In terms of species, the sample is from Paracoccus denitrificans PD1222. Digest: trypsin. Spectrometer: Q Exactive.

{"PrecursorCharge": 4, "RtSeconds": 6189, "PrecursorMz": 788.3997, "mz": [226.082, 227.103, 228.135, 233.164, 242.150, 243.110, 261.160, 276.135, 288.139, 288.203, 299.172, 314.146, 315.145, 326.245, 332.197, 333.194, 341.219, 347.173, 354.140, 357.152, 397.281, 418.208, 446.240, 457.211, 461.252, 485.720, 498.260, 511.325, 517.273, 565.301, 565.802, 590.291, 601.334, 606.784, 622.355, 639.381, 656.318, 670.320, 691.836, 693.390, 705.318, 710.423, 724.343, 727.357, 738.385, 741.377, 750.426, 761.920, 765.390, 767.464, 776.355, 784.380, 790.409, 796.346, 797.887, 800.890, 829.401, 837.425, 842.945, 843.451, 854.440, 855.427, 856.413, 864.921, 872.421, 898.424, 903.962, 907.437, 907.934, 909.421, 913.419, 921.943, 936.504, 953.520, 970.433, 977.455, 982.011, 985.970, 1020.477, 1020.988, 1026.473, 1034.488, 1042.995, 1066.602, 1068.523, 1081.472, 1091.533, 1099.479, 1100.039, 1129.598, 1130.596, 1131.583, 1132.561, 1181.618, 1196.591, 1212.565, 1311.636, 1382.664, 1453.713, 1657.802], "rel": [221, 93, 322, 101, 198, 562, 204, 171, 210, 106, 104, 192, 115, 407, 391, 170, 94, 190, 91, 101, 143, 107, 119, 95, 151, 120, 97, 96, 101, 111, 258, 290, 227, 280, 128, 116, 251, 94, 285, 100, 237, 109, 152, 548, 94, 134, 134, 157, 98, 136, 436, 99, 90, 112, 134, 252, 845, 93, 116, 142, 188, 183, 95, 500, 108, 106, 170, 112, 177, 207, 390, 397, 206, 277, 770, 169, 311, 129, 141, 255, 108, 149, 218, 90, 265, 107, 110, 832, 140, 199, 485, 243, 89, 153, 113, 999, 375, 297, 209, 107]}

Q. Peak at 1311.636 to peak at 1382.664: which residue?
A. A difference of 71.028 is observed; it matches alanine (A), residue mass 71.037.

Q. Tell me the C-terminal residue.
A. R, that is, arginine.

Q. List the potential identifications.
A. VILANQAGWLNQNAGFAAVIEGHADEQGTR (99%)

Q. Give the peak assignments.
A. internal-LN at 228.135, internal-AAV at 242.150, internal-NQ at 243.110, internal-AGF at 276.135, internal-LAN at 299.172, internal-ANQ at 314.146, internal-AGW at 315.145, b3 at 326.245, internal-AGFA at 347.173, internal-NQN at 357.152, b4 at 397.281, y8++ at 457.211, y4 at 461.252, y9++ at 485.720, b5 at 511.325, y5 at 590.291, y11++ at 606.784, b6-NH3 at 622.355, b6 at 639.381, y12++ at 656.318, y13++ at 691.836, b7-NH3 at 693.390, y6 at 705.318, b7 at 710.423, y14++ at 727.357, y7 at 776.355, y15++ at 800.890, y16++ at 829.401, y17-NH3++ at 856.413, y17++ at 864.921, y8 at 913.419, y18++ at 921.943, b9-NH3 at 936.504, b9 at 953.520, y9 at 970.433, y19-NH3++ at 977.455, y19++ at 985.970, y20-NH3++ at 1034.488, y20++ at 1042.995, b10 at 1066.602, y10-H2O at 1081.472, y10 at 1099.479, y11 at 1212.565, y12 at 1311.636, y13 at 1382.664, y14 at 1453.713, y16 at 1657.802
Another precursor seems to contribute: EIC(cam)HQAGIPVAGGHSIDAPEPIYGLAVIGLC(cam)HPSELR, 5+, precursor 787.60. Ions: y2 at 288.203, y5 at 601.334, b7 at 796.346, y7 at 898.424, b8 at 909.421, y9 at 1068.523, y10 at 1181.618